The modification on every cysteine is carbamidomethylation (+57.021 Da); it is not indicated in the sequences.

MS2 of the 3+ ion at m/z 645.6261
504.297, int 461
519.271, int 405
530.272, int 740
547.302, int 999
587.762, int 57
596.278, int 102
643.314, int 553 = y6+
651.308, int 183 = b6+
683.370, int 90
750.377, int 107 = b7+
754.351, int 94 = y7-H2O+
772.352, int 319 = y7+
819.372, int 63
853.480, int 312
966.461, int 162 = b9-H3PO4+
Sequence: DLHAVDVFS(ph)VEGAPENR
ID confidence: 0.90
Monoisotopic mass: 1933.8571 Da; Precursor mass error: -0.3 ppm; Explained intensity: 31%; Bond coverage: 4 of 16; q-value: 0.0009; Source protein: Zinc finger protein 618 (ZNF618, Q5T7W0); Species: Homo sapiens

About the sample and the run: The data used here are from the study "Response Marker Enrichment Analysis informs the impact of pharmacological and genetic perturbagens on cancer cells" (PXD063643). Sample organism: Homo sapiens. Experimental condition: strain: P31/FUJ; material: acute myeloid leukaemia cell line cells; health: acute myeloid leukaemia; treatment: cytarabine; dose: 2 µM; time: 2 h; extract: phosphopeptide enrichment (TiO2). Peptides were generated by digestion with trypsin. Acquisition instrument: Q Exactive.